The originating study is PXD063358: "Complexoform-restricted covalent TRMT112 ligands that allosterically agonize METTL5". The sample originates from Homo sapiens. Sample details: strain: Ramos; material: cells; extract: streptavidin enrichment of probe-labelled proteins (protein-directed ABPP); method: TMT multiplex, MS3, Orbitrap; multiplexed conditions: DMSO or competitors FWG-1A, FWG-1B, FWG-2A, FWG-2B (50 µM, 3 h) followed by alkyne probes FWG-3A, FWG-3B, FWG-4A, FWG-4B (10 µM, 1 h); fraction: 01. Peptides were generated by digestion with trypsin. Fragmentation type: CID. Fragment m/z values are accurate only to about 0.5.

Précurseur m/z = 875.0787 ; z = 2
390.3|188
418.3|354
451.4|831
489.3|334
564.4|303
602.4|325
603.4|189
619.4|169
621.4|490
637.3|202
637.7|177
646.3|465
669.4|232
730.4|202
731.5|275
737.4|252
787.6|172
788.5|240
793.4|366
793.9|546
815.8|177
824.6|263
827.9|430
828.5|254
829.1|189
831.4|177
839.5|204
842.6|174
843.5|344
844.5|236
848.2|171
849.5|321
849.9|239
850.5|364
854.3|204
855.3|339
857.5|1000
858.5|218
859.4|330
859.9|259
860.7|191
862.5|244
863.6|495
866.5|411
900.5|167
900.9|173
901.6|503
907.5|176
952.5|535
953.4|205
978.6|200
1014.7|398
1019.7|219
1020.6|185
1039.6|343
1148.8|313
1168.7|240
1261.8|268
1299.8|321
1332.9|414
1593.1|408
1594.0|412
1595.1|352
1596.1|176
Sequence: (tmtpro)-IAIQGIITAIK(tmtpro)
Est. probability: 99%
Modifications: a TMTpro tag on the N-terminus and a TMTpro tag on K11; Elemental formula: C69[13C]14H147N15[15N]4O20; Theoretical neutral mass: 1748.1421 Da; Mass error: +0.4 ppm; Share of listed intensity explained: 21%; Bond coverage: 8 of 10; Residues whose order the peaks leave open: I7-A9
Annotated peaks:
390.3|188 a1
418.3|354 b1
451.4|831 y1
489.3|334 b2
564.4|303 y2
602.4|325 b3
603.4|189 n/a
619.4|169 n/a
621.4|490 n/a
637.3|202 n/a
637.7|177 n/a
646.3|465 n/a
669.4|232 n/a
730.4|202 b4
731.5|275 n/a
737.4|252 n/a
787.6|172 b5
788.5|240 n/a
793.4|366 n/a
793.9|546 n/a
815.8|177 n/a
824.6|263 n/a
827.9|430 n/a
828.5|254 n/a
829.1|189 n/a
831.4|177 n/a
839.5|204 n/a
842.6|174 n/a
843.5|344 n/a
844.5|236 n/a
848.2|171 n/a
849.5|321 y5
849.9|239 n/a
850.5|364 n/a
854.3|204 n/a
855.3|339 n/a
857.5|1000 n/a
858.5|218 n/a
859.4|330 n/a
859.9|259 n/a
860.7|191 n/a
862.5|244 n/a
863.6|495 n/a
866.5|411 prec-H2O++
900.5|167 b6
900.9|173 n/a
901.6|503 n/a
907.5|176 n/a
952.5|535 n/a
953.4|205 n/a
978.6|200 n/a
1014.7|398 n/a
1019.7|219 y7
1020.6|185 n/a
1039.6|343 n/a
1148.8|313 n/a
1168.7|240 b9-NH3
1261.8|268 n/a
1299.8|321 n/a
1332.9|414 n/a
1593.1|408 n/a
1594.0|412 n/a
1595.1|352 n/a
1596.1|176 n/a